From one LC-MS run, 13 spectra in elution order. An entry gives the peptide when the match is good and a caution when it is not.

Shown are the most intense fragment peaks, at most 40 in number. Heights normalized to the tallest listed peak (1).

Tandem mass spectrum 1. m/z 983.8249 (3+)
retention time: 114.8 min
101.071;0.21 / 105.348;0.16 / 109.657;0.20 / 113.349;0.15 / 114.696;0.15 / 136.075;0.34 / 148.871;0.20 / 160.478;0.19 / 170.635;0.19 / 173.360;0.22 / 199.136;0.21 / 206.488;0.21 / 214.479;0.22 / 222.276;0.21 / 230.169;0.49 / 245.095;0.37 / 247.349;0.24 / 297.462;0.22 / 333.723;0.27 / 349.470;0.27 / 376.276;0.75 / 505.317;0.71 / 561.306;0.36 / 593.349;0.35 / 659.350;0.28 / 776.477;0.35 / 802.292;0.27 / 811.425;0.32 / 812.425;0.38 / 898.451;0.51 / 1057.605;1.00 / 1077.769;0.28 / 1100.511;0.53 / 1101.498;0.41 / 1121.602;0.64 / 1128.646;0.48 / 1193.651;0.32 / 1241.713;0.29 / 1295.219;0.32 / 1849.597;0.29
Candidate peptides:
  (+229.16)-YLSSMSSDGTQEGAIAPM(+15.99)TGTIEK(+229.16) at M+1: 0.85
Modified residues: a TMT 6/10/11-plex tag on the N-terminus, oxidation on M18 and a TMT 6/10/11-plex tag on K24
Organism: Felis catus
Precursor neutral mass: 2948.453 Da (M+1 peak)
Annotation: 101.071 (immonium Q); 136.075 (immonium Y); 230.169 (intact tag); 376.276 (y1); 505.317 (y2); 561.306 (y8++); 593.349 (b3); 776.477 (y5); 811.425 (b5); 812.425 (b5 iso1); 898.451 (b6); 1057.605 (y8-CH4SO); 1100.511 (b8); 1121.602 (y8); 1128.646 (y9-CH4SO)

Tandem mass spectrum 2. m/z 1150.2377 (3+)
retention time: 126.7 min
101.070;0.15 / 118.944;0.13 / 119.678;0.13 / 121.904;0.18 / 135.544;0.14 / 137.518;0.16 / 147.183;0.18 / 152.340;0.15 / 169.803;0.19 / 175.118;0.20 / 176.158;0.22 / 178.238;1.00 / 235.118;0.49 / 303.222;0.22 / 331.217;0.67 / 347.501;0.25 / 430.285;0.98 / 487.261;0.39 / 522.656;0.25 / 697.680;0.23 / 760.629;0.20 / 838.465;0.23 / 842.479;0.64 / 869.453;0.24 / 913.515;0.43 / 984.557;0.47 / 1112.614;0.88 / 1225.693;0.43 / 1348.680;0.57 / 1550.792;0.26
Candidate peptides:
  (+229.16)-TVPISDAAQLPHDYC(+57.02)TTPGGTLFSTTPGGTR at M+1: 0.90
Modified residues: a TMT 6/10/11-plex tag on the N-terminus and carbamidomethylation on C15
Organism: Felis catus
Precursor neutral mass: 3447.691 Da (M+1 peak)
Annotation: 101.070 (immonium Q); 175.118 (y1); 235.118 (int(PH)); 303.222 (a1); 331.217 (b1); 430.285 (b2); 487.261 (y5); 842.479 (b6); 869.453 (b14++); 913.515 (b7); 984.557 (b8); 1112.614 (b9); 1225.693 (b10); 1348.680 (y14); 1550.792 (y16)

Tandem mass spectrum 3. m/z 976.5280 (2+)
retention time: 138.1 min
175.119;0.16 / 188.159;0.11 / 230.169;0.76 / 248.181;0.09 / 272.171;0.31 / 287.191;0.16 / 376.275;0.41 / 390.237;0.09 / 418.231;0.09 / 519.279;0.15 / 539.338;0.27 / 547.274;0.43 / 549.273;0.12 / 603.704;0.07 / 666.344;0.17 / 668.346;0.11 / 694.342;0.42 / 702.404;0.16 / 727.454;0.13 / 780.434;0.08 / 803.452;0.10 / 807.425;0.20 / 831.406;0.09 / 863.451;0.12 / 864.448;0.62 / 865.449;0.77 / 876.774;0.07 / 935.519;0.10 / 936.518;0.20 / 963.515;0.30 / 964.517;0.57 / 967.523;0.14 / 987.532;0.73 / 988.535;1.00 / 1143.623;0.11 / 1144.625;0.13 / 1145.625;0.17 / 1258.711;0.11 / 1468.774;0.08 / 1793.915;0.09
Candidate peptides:
  (+229.16)-GMEFLGVPSTYYK(+229.16) at M+2: 0.99
Modified residues: a TMT 6/10/11-plex tag on the N-terminus and a TMT 6/10/11-plex tag on K13
Organism: Felis catus
Precursor neutral mass: 1951.041 Da (M+2 peak)
Annotation: 230.169 (intact tag); 287.191 (b1); 376.275 (y1); 390.237 (a2); 418.231 (b2); 519.279 (a3); 539.338 (y2); 547.274 (b3); 666.344 (a4); 694.342 (b4); 702.404 (y3); 803.452 (y4); 807.425 (b5); 864.448 (b6); 865.449 (b6 iso1); 935.519 (a7); 936.518 (a7 iso1); 963.515 (b7); 964.517 (b7 iso1); 987.532 (y6); 988.535 (y6 iso1); 1143.623 (y8); 1144.625 (y8 iso1); 1145.625 (y8 iso2)

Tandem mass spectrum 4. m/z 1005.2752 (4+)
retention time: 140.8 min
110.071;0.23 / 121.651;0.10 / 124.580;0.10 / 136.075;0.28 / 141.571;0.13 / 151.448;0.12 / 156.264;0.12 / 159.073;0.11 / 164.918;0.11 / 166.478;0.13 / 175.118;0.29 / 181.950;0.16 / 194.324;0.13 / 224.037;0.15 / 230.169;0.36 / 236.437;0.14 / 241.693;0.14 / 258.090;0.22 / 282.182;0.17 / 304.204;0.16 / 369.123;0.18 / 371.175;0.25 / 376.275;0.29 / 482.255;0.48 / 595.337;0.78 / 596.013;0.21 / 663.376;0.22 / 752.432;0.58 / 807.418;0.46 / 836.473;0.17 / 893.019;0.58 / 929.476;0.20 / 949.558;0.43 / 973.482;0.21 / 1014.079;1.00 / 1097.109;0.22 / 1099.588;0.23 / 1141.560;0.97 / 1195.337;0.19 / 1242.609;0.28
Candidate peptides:
  (+229.16)-DHLPDLEPK(+229.16)PALLEPC(+57.02)LYTNTPDEHFILDR at M+1: 0.85
Modified residues: a TMT 6/10/11-plex tag on the N-terminus, a TMT 6/10/11-plex tag on K9 and carbamidomethylation on C16
Organism: Felis catus
Precursor neutral mass: 4017.072 Da (M+1 peak)
Annotation: 110.071 (immonium H); 136.075 (immonium Y); 175.118 (y1); 230.169 (intact tag); 258.090 (int(PC(+57.02))); 282.182 (int(PAL)); 371.175 (int(PC(+57.02)L)); 482.255 (b2); 595.337 (b3); 663.376 (y5); 752.432 (b9++); 807.418 (b5); 836.473 (b11++); 893.019 (b12++); 929.476 (y7); 949.558 (b13++); 1014.079 (b14++); 1141.560 (y9); 1242.609 (y10)

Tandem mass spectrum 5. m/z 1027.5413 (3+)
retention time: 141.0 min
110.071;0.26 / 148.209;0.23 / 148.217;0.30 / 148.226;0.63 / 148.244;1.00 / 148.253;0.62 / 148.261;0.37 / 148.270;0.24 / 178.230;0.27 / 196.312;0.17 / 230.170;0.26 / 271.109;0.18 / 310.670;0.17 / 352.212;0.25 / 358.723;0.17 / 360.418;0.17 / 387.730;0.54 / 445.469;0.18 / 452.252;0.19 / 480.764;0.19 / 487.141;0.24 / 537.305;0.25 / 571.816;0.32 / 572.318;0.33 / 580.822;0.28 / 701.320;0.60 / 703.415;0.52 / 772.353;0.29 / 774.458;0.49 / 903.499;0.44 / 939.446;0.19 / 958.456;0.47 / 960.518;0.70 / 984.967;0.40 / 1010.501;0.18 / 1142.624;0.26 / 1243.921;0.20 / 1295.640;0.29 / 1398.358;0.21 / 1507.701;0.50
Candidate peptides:
  (+229.16)-TATSLAEGLSLVVTPDSIHSVAPENEGR at M+1: 0.90
Modified residues: a TMT 6/10/11-plex tag on the N-terminus
Organism: Felis catus
Precursor neutral mass: 3079.602 Da (M+1 peak)
Annotation: 110.071 (immonium H); 230.170 (intact tag); 572.318 (b4-H2O); 701.320 (y6); 703.415 (b5); 772.353 (y7); 774.458 (b6); 903.499 (b7); 958.456 (y9); 960.518 (b8); 1142.624 (b10-H2O); 1295.640 (y12); 1507.701 (y14)

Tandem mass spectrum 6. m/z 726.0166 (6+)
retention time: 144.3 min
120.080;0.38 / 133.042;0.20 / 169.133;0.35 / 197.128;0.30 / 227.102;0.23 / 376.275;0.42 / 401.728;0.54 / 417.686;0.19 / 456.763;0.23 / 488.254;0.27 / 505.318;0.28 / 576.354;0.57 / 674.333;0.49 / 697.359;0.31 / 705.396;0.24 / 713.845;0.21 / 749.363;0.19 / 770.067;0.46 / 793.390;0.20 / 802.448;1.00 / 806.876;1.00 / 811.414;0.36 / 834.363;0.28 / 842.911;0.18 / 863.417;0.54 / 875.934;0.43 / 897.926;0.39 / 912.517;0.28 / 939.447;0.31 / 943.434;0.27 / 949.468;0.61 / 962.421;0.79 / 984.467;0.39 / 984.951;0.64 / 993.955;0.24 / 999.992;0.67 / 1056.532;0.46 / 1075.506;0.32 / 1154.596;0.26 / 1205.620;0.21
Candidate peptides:
  (+229.16)-EEWC(+57.02)QIFDGTDAC(+57.02)VTPVLTFEEVTQHDHNK(+229.16)ER at M+2: 0.90
Modified residues: a TMT 6/10/11-plex tag on the N-terminus, carbamidomethylation on C4, carbamidomethylation on C13 and a TMT 6/10/11-plex tag on K30
Organism: Felis catus
Precursor neutral mass: 4350.056 Da (M+2 peak)
Annotation: 120.080 (immonium F); 133.042 (immonium C(cam)); 169.133 (int(PV-CO)); 197.128 (int(PV)); 456.763 (y5++); 488.254 (b2); 674.333 (b3); 697.359 (y9++); 770.067 (y17+++); 811.414 (y11++); 834.363 (b4); 875.934 (y12++); 912.517 (y5); 949.468 (y13++); 962.421 (b5); 999.992 (y14++); 1056.532 (y15++); 1075.506 (b6); 1154.596 (y17++)

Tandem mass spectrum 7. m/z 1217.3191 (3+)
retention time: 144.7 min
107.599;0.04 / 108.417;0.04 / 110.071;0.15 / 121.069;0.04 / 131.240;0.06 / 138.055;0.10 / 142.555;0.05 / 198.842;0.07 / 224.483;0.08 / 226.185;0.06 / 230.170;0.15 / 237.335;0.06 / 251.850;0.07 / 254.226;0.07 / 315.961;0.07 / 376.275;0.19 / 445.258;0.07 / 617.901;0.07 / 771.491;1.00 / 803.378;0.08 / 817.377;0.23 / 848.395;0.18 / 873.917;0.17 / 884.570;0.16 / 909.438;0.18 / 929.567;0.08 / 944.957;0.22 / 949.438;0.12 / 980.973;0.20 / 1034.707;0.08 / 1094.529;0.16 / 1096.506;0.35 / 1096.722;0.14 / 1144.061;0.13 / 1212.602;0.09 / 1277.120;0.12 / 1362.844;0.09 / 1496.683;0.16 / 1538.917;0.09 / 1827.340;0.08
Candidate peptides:
  (+229.16)-SQSSNDTFPTAMHIAAAVEVHEVLLPGLQK(+229.16) at M+1: 0.99
Modified residues: a TMT 6/10/11-plex tag on the N-terminus and a TMT 6/10/11-plex tag on K30
Organism: Felis catus
Precursor neutral mass: 3648.935 Da (M+1 peak)
Annotation: 110.071 (immonium H); 230.170 (intact tag); 376.275 (y1); 445.258 (b2); 771.491 (y5); 817.377 (b13++); 848.395 (b6); 873.917 (b14++); 884.570 (y6); 909.438 (b15++); 944.957 (b16++); 949.438 (b7); 1094.529 (b19++); 1096.506 (b8); 1096.722 (y8); 1144.061 (b20++); 1212.602 (b21++); 1277.120 (b22++); 1362.844 (y10); 1496.683 (b12)

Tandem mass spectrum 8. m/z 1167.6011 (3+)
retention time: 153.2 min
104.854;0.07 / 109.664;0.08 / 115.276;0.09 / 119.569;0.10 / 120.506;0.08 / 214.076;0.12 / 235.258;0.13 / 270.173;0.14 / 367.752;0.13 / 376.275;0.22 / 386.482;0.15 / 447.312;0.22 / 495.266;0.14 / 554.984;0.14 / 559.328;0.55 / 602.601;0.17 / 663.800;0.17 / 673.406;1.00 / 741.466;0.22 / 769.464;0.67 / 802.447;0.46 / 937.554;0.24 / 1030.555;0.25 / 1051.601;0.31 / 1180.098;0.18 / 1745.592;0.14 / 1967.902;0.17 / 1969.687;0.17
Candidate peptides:
  (+229.16)-SLEPLPANGPDFGALGEEAEFVEVEPEAK(+229.16) at M+1: 0.90
Modified residues: a TMT 6/10/11-plex tag on the N-terminus and a TMT 6/10/11-plex tag on K29
Organism: Felis catus
Precursor neutral mass: 3499.781 Da (M+1 peak)
Annotation: 376.275 (y1); 447.312 (y2); 559.328 (b3); 673.406 (y4); 741.466 (a5); 769.464 (b5); 802.447 (y5); 937.554 (b7); 1030.555 (y7); 1051.601 (b8)

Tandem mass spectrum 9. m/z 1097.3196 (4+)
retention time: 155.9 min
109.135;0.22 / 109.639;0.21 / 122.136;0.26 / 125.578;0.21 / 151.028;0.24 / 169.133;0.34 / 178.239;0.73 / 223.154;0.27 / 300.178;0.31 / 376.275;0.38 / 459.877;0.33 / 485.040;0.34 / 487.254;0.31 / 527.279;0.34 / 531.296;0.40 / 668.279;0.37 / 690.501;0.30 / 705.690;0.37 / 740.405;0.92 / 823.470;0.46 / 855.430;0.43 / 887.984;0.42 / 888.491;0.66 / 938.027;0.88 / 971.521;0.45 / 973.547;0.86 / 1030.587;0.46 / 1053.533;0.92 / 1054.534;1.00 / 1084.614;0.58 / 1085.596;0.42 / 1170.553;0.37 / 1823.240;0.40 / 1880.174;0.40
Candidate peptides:
  (+229.16)-VSDIEPTIPLTHLEVALAAGETPVQYC(+57.02)AQPTN(+0.98)GVVYFR: 0.60
Precursor neutral mass: 4385.249 Da
Annotation: 531.296 (b3); 740.405 (y6); 823.470 (b13++); 855.430 (y7); 887.984 (b14++); 888.491 (b14++ iso1); 971.521 (b7); 1053.533 (y9); 1054.534 (y9 iso1); 1084.614 (b8)

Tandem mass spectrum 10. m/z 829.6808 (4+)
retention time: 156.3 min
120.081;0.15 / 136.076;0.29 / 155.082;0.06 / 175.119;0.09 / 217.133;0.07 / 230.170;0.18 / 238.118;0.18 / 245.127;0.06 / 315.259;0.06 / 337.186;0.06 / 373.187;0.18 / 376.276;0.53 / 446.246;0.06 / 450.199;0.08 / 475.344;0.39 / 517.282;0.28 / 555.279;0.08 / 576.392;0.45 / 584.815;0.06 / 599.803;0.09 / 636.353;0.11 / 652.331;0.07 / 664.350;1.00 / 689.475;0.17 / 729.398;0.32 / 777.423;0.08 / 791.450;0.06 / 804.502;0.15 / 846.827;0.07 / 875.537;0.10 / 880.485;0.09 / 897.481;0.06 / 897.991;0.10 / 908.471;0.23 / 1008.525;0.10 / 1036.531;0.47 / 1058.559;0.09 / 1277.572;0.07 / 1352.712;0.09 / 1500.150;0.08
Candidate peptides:
  (+229.16)-ESAFPFQPGTVAEVC(+57.02)ISFDQADLTVK(+229.16) at M+1: 0.90
Modified residues: a TMT 6/10/11-plex tag on the N-terminus, carbamidomethylation on C15 and a TMT 6/10/11-plex tag on K26
Organism: Felis catus
Precursor neutral mass: 3314.694 Da (M+1 peak)
Annotation: 120.081 (immonium F); 155.082 (int(PG)); 217.133 (int(FP-CO)); 230.170 (intact tag); 245.127 (int(FP)); 373.187 (int(PFQ)); 376.276 (y1); 446.246 (b2); 475.344 (y2); 517.282 (b3); 555.279 (int(PGTVAE)); 576.392 (y3); 636.353 (a4); 664.350 (b4); 689.475 (y4); 804.502 (y5); 875.537 (y6); 908.471 (b6); 1036.531 (b7)

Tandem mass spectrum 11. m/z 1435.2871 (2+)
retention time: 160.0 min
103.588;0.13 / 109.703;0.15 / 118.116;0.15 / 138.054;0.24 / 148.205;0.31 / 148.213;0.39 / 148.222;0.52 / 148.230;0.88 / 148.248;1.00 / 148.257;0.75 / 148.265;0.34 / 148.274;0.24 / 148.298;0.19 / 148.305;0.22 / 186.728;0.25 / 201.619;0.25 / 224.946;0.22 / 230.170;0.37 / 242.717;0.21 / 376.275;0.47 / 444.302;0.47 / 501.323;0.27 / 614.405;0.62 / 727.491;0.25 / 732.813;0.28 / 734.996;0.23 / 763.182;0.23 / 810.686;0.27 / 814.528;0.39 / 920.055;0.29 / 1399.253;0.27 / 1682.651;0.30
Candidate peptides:
  (+229.16)-TIGLLSPGFSEDSETEINFLLK(+229.16) at M+1: 0.90
Modified residues: a TMT 6/10/11-plex tag on the N-terminus and a TMT 6/10/11-plex tag on K22
Precursor neutral mass: 2868.560 Da (M+1 peak)
Annotation: 230.170 (intact tag); 376.275 (y1); 444.302 (b2); 501.323 (b3); 614.405 (b4); 727.491 (b5); 814.528 (b6)

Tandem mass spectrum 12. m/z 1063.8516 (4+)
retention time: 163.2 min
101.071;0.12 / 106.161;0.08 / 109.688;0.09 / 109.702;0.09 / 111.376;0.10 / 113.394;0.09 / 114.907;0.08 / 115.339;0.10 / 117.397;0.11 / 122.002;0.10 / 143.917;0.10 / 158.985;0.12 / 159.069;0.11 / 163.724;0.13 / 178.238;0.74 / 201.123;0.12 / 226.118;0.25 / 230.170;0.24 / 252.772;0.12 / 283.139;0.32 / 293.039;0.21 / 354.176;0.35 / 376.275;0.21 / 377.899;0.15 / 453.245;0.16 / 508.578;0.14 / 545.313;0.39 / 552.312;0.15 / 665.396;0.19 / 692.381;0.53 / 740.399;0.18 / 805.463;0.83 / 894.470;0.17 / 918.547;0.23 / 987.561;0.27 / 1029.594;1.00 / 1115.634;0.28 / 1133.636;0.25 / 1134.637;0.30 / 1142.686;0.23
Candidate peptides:
  (+229.16)-SLDFILSQPQPGQAVVIIIGGAQEALYAIPGTHHLVLR at M+1: 0.60
Precursor neutral mass: 4251.377 Da (M+1 peak)
Annotation: 101.071 (immonium Q); 201.123 (int(LS)); 226.118 (int(QP)); 230.170 (intact tag); 283.139 (int(QPG)); 354.176 (int(QPQ)); 453.245 (int(PGQAV)); 545.313 (b3); 552.312 (int(PGQAVV)); 692.381 (b4); 805.463 (b5); 918.547 (b6); 987.561 (b7-H2O); 1029.594 (y9); 1115.634 (b8-H2O); 1133.636 (b8); 1134.637 (b8 iso1); 1142.686 (y10)

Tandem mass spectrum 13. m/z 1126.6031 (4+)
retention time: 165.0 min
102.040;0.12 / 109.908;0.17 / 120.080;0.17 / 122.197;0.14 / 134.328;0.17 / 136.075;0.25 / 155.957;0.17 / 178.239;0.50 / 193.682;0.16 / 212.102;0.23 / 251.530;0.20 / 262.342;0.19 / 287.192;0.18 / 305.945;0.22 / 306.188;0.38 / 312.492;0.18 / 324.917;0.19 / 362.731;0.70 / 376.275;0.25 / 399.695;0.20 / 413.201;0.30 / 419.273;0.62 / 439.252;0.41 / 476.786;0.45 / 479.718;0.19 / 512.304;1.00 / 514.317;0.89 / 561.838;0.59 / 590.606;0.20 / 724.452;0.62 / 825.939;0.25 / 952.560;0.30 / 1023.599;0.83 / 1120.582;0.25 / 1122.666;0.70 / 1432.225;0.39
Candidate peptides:
  (+229.16)-GVQPLLDAVLEYLPNPSEVQNYAILNQDDDSK(+229.16)EK(+229.16) at M+1: 0.40
  (+229.16)-GVQPLLDAVLEYLPNPSEVQNYAILN(+0.98)QDDDSK(+229.16)EK(+229.16): 0.10
The extra dalton could be deamidation or an isotope peak.
Precursor neutral mass: 4502.383 Da (M+1 peak)
Annotation for the first candidate: 136.075 (immonium Y); 287.192 (b1); 376.275 (y1); 413.201 (int(PSEV)); 439.252 (int(PLLD)); 514.317 (b3); 724.452 (b5); 952.560 (b7); 1023.599 (b8); 1122.666 (b9)

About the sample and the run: The sample is from Felis catus. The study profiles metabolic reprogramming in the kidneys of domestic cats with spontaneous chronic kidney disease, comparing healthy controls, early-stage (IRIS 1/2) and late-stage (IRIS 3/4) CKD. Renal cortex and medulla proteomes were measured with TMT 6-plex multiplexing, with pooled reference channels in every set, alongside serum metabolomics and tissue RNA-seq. Sample details: material: kidney cortex. The proteins had been digested by trypsin. MS used: Orbitrap Fusion Lumos.